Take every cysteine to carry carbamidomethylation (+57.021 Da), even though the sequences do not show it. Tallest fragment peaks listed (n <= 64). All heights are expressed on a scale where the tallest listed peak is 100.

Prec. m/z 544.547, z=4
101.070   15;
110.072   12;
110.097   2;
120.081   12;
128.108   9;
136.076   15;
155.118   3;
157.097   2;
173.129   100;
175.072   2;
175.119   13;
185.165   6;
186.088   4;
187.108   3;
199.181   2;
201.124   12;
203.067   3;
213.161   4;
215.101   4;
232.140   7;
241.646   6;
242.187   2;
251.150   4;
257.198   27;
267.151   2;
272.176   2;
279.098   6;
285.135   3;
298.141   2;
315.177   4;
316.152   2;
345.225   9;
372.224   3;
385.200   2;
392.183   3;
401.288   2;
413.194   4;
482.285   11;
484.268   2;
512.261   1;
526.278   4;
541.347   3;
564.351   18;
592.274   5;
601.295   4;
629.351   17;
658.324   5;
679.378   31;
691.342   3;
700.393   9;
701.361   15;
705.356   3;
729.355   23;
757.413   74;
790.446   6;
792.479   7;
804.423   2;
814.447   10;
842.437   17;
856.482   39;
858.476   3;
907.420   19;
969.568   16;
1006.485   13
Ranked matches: {"TVDSLKGQYDVLVGAFHLGR": "very strong, 99%"}
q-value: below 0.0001
Protein: 5'-nucleotidase, C-terminal domain protein (Modular protein) (FUT82_02800, A0A0B7GW18)
Residues: 236-255
Observed mass: 2174.159 Da
Assignments: [(101.070, "immonium Q"), (110.072, "immonium H"), (120.081, "immonium F"), (136.076, "immonium Y"), (157.097, "VG internal"), (173.129, "a2"), (175.072, "DS-28 internal"), (175.119, "y1"), (185.165, "VL-28 internal"), (186.088, "GQ internal"), (187.108, "VD-28 internal"), (201.124, "b2"), (203.067, "DS internal"), (213.161, "VL internal"), (215.101, "VD internal"), (232.140, "y2"), (241.646, "y4(2+)"), (242.187, "LK internal"), (251.150, "HL internal"), (279.098, "YD internal"), (285.135, "FH internal"), (298.141, "b3-18"), (315.177, "y5(2+)"), (316.152, "b3"), (345.225, "y3"), (413.194, "GAFH internal"), (482.285, "y4"), (629.351, "y5"), (700.393, "y6"), (757.413, "y7"), (856.482, "y8"), (969.568, "y9")]
Another precursor seems to contribute: TVREDGALIDYLLR (3+, m/z 545.30): y3 401.288, y4 564.351, b5 601.295, y5 679.378, b7 729.355, b8 842.437

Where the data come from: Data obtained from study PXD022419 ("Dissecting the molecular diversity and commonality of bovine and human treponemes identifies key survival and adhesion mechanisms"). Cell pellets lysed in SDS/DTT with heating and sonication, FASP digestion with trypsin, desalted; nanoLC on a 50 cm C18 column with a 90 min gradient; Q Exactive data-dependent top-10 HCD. Sample details: material: cell pellet. The enzyme used for digestion was trypsin. Spectra from Q Exactive.